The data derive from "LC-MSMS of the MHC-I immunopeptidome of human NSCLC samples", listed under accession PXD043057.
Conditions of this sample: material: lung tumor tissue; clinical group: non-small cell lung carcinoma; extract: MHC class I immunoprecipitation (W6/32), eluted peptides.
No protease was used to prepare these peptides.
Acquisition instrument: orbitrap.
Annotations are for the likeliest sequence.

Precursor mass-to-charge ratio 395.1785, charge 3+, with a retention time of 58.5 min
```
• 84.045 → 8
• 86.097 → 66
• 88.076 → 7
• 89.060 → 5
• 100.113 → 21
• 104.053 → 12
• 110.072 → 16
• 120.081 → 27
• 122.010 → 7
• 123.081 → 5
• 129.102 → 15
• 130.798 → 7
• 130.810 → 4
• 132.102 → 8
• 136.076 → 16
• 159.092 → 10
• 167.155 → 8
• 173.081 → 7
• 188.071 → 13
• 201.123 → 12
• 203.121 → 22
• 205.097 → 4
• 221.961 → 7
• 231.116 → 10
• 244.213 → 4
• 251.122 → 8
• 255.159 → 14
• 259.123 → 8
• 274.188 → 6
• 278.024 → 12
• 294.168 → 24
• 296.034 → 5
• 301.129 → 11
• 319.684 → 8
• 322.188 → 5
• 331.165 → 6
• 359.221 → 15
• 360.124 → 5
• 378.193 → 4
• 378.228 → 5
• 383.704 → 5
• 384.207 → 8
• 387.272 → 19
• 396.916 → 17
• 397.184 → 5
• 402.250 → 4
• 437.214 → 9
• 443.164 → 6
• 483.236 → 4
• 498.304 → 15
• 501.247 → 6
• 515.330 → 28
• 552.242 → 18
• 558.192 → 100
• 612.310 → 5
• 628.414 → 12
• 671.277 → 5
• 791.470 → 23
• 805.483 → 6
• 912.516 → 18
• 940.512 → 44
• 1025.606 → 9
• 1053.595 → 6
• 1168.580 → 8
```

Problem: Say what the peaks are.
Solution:
| m/z | ion |
|---|---|
| 86.10 | imm. L/I |
| 120.08 | imm. F |
| 552.24 | y(4) |
| 136.08 | imm. Y |
| 110.07 | imm. H |
| 104.05 | imm. M |
| 301.13 | b(2) |
| 437.21 | y(3) |
| 501.25 | b(4) |
| 322.19 | y(2) |
| 483.24 | b(4)-H2O |

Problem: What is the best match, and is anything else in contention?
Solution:
1. YHISMDDRF (high)

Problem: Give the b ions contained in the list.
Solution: b2 and b4.